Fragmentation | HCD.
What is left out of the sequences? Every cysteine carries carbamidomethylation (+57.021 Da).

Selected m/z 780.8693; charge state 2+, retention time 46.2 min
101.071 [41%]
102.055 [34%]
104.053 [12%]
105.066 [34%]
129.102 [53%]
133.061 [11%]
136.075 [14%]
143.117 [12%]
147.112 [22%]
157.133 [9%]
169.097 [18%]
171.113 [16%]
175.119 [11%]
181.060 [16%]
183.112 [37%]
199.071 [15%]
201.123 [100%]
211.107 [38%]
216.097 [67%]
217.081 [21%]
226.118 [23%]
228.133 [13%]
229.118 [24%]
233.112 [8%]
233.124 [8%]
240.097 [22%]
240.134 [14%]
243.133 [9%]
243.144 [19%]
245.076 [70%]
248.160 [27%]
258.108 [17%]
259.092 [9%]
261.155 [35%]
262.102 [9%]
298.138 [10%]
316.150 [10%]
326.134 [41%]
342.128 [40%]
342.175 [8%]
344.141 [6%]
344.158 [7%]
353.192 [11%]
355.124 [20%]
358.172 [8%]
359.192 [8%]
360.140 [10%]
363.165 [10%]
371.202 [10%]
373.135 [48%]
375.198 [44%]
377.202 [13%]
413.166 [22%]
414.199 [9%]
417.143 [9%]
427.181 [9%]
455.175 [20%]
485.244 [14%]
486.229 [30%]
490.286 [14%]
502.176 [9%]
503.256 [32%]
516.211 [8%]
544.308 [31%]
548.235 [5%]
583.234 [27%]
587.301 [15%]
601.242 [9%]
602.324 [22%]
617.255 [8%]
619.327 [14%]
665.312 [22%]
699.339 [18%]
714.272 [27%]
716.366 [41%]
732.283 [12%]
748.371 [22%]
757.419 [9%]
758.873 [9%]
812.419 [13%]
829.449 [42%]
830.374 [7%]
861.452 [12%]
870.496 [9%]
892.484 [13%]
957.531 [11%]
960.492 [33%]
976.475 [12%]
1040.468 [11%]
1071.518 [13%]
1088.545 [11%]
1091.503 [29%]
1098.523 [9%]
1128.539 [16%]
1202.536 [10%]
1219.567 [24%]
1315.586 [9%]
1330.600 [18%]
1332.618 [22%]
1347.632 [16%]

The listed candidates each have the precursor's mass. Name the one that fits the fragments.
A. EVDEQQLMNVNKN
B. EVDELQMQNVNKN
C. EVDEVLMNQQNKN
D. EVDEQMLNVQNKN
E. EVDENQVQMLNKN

Final answer: D, EVDEQMLNVQNKN. Matched b and y ions per candidate: 9 for A, 8 for B, 8 for C, 14 for D and 8 for E.

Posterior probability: 99%
Explained peaks: 101.071 = immonium Q; 102.055 = a1; 104.053 = immonium M; 133.061 = y1; 201.123 = a2; 211.107 = b2-H2O; 229.118 = b2; 243.144 = y2-H2O; 261.155 = y2; 316.150 = a3; 326.134 = b3-H2O; 342.175 = int. NVQ; 344.141 = b3; 355.124 = int. DEQ-H2O; 358.172 = y3-NH3; 371.202 = int. QNK; 373.135 = int. DEQ; 375.198 = y3; 455.175 = b4-H2O; 485.244 = y4-H2O; 486.229 = y4-NH3; 503.256 = y4; 583.234 = b5-H2O; 601.242 = b5; 602.324 = y5; 699.339 = y6-NH3; 714.272 = b6-H2O; 716.366 = y6; 732.283 = b6; 812.419 = y7-NH3; 829.449 = y7; 960.492 = y8; 1040.468 = b9-H2O; 1071.518 = y9-NH3; 1088.545 = y9; 1315.586 = y11-NH3; 1332.618 = y11